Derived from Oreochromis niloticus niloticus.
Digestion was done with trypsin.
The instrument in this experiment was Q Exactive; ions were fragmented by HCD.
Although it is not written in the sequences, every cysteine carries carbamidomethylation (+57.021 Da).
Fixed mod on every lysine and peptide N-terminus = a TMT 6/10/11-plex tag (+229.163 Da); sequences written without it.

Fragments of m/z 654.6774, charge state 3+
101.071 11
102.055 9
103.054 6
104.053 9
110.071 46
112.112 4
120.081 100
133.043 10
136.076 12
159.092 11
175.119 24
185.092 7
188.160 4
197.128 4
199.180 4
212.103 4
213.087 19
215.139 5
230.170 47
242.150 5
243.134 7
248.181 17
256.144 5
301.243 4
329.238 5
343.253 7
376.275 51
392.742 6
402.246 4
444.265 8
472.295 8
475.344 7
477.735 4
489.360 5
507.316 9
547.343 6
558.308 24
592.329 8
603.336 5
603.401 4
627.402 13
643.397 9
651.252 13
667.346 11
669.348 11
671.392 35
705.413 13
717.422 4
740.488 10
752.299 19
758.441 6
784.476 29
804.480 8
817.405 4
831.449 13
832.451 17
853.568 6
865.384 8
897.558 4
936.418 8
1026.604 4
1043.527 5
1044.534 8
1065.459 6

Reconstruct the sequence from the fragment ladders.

With m/z 654.6774 and charge 3+, the precursor has a neutral mass of 1961.010 Da.

Take water plus a proton (19.018) as the start and read the y series from the C-terminus:
y1 175.119: +156.101 = R
y? 651.252: +476.133 = an open gap
y? 752.299: +101.047 = T
y? 865.384: +113.085 = L/I
y? 936.418: +71.034 = A
y? 1065.459: +129.041 = E
Going from the last y ion to the whole peptide (MH+): 896.56 = an open gap

Stepping through the b ions from the N-terminus, beginning from a proton (1.007):
b1 329.238: +328.231 = V with the terminal +229.16
b2 444.265: +115.027 = D
b3 558.308: +114.043 = N
b4 671.392: +113.084 = L/I
b5 784.476: +113.084 = L/I
b6 897.558: +113.082 = L/I
b7 1026.604: +129.046 = E

Together the steps give VDNLLLEALT(476.133 Da)R, with each open stretch written as its mass. Leu and Ile weigh the same, so both are written L.

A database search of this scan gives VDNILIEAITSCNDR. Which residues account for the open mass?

476.133 = SC(cam)ND (calculated 476.133)
Calculated mass 1961.009 Da; observed 1961.010 Da.

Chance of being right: 99%
Fragment ions: Imm-E (102.055); Imm-C(cam) (133.043); y1 (175.119); tag ion (230.170); a1 (301.243); b1 (329.238); b2 (444.265); b3 (558.308); a4 (643.397); y5 (651.252); b4 (671.392); y6 (752.299); b5 (784.476); y7 (865.384); b6 (897.558); y8 (936.418); b7 (1026.604); y9 (1065.459)